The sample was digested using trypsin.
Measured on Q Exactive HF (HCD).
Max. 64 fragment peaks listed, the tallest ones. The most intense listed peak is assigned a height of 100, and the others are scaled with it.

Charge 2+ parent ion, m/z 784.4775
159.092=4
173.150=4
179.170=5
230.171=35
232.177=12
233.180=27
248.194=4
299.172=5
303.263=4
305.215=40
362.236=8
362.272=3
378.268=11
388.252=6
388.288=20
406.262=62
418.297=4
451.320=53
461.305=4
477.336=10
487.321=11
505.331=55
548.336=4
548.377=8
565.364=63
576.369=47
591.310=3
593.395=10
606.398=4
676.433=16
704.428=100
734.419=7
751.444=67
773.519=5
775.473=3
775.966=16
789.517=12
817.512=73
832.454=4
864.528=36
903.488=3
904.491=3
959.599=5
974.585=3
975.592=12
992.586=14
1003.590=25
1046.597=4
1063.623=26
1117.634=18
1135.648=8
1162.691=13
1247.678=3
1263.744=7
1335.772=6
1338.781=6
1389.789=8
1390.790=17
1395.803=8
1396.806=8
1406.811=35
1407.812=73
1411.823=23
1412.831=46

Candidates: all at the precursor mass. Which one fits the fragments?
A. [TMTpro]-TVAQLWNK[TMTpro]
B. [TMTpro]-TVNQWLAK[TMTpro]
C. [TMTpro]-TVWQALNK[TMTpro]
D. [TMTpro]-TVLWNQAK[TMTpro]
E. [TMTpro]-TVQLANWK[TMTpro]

A
Matches (b and y ions) = 14 for A, 7 for B, 8 for C, 7 for D and 8 for E.

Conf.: 99%
Annotated peaks: 704.428 = b_4+; 817.512 = b_5+; 751.444 = y_3+; 565.364 = y_2+; 406.262 = b_1+; 505.331 = b_2+; 451.320 = y_1+; 576.369 = b_3+; 305.215 = whole tag; 864.528 = y_4+; 1063.623 = y_6+; 1003.590 = b_6+; 1117.634 = b_7+; 676.433 = a_4+; 775.966 = p-NH3++; 992.586 = y_5+; 1162.691 = y_7+; 975.592 = a_6+; 789.517 = a_5+; 378.268 = a_1+; 487.321 = b_2-H2O+; 477.336 = a_2+; 548.377 = a_3+; 734.419 = y_3-NH3+; 299.172 = internal VAQ; 159.092 = W immonium; 548.336 = y_2-NH3+; 1046.597 = y_6-NH3+; 775.473 = p-H2O++